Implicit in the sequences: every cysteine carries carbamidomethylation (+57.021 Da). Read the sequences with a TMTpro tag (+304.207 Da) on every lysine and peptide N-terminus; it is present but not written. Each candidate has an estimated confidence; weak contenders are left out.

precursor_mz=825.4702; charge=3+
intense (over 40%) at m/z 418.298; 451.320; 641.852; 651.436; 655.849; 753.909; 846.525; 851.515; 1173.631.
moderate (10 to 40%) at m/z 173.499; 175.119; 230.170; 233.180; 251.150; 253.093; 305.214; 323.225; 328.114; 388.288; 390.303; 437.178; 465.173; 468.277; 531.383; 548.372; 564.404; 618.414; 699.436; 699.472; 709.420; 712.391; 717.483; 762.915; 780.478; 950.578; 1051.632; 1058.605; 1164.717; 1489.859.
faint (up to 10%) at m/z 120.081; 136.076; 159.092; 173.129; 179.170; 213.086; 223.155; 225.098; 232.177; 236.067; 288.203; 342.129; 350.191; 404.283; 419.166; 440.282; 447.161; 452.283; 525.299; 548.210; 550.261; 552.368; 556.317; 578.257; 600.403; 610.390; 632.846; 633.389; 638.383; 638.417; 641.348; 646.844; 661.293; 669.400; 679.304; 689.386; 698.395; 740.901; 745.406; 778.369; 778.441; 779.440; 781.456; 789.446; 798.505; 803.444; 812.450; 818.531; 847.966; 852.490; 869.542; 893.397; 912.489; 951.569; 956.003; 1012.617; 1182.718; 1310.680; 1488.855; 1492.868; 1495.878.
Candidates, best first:
1) LLSVEPDDHLTVAESLK (99%)
Formula: C98[13C]14H186N22[15N]4O35
Matched intensity: 64%
Backbone bonds with an ion: 15 of 16
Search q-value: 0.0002
Neutral mass: 2473.389 Da
Order not shown by the fragments: P6-D7
Fragment matches:
213.086	internal PD
223.155	internal HL-28
225.098	internal DH-28
251.150	internal HL
253.093	internal DH
305.214	whole tag
328.114	internal PDD
342.129	internal EPD
390.303	a1
418.298	b1
451.320	y1
465.173	internal PDDH
531.383	b2
564.404	y2
578.257	internal PDDHL
600.403	b3-18
618.414	b3
646.844	b9-18^2+
651.436	y3
655.849	b9^2+
679.304	internal PDDHLT
699.472	b4-18
712.391	b10^2+
717.483	b4
753.909	b11-18^2+
762.915	b11^2+
780.478	y4
803.444	b12-18^2+
812.450	b12^2+
818.531	a5
846.525	b5
847.966	b13^2+
851.515	y5
912.489	b14^2+
950.578	y6
956.003	b15^2+
1051.632	y7
1058.605	b7
1164.717	y8
1173.631	b8
1310.680	b9

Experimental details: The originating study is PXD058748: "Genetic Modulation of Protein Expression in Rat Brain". The sample was prepared from Rattus norvegicus. Conditions of this sample: material: whole brain. The proteins underwent trypsin digestion. The mass spectrometer used was Orbitrap Fusion, with HCD as the fragmentation method.